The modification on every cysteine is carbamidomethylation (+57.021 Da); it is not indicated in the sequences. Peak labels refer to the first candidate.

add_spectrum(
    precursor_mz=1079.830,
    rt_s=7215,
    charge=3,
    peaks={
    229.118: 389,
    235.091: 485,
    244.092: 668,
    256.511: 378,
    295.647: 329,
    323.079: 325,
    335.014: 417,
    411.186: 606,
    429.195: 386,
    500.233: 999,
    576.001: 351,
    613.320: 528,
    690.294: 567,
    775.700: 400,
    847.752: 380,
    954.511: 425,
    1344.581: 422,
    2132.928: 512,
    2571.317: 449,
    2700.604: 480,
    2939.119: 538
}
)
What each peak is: 235.091 = y_2 | 229.118 = b_2 | 429.195 = b_4 | 500.233 = b_5 | 613.320 = b_6 | 954.511 = b_9 | 411.186 = b_4-H2O
Peptide candidates:
#1 EVEAAIVELKPETMLDTQTDTNTTEDQTD: low

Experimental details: The sample was obtained from Sparus aurata. Recorded for this sample: material: skin mucus; treatment: hypoxia. Digestion protease: trypsin. MS instrument: Q Exactive.